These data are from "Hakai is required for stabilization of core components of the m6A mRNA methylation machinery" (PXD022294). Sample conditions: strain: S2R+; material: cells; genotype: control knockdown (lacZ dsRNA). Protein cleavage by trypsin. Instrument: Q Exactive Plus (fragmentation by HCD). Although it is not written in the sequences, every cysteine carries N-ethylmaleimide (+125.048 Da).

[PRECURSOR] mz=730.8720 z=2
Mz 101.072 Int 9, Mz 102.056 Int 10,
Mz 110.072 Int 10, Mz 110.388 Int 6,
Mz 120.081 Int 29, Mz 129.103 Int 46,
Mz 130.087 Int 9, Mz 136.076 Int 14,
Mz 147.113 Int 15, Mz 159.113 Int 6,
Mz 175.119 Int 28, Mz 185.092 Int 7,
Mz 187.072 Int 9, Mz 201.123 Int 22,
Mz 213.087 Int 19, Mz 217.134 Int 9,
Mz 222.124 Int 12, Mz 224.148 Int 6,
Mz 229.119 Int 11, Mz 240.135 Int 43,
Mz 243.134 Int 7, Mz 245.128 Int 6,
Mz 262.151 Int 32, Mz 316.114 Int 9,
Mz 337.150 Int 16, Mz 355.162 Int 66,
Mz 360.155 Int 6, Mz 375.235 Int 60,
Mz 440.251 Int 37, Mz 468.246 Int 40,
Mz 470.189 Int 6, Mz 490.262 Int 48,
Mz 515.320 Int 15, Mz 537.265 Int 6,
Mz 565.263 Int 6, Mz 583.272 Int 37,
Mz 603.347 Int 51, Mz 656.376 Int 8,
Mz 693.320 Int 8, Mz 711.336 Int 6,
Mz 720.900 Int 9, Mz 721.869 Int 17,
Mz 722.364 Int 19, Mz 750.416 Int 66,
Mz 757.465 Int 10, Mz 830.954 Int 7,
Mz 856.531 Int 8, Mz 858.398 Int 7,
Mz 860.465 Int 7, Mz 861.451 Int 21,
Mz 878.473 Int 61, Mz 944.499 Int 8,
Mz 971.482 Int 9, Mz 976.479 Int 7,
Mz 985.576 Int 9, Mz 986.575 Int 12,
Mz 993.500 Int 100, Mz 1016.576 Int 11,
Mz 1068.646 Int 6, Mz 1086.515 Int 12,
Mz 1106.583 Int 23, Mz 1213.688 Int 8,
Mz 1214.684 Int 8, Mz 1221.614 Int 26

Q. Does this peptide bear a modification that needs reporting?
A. Yes, cyclisation to pyroglutamate on the N-terminus.

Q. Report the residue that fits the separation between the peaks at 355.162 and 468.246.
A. The spacing of 113.084 matches leucine or isoleucine (L/I), whose residue mass is 113.084.

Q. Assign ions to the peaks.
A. imm. Q (101.072); imm. F (120.081); y1 (175.119); int. IS (201.123); b2-H2O (222.124); int. DI (229.119); b2 (240.135); y2-NH3 (245.128); y2 (262.151); b3-H2O (337.150); b3 (355.162); y3 (375.235); a4 (440.251); b4 (468.246); y4 (490.262); b5-H2O (565.263); b5 (583.272); y5 (603.347); b6-H2O (693.320); b6 (711.336); prec-H2O^2+ (721.869); prec-NH3^2+ (722.364); y6 (750.416); b7 (858.398); y7-H2O (860.465); y7-NH3 (861.451); y7 (878.473); b8 (971.482); y8-NH3 (976.479); y8 (993.500); b9 (1086.515); y9 (1106.583); y10 (1221.614)

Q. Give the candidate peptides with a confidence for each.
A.
  (pyro)-QKDIDQFLDISR (confidence 99%)

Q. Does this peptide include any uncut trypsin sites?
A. Yes, 1; the enzyme did not cut after K2.

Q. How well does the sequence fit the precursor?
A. The calculated m/z is 730.8726, so the error is -0.9 ppm.

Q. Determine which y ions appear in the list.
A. y1, y2, y3, y4, y5, y6, y7, y8, y9 and y10.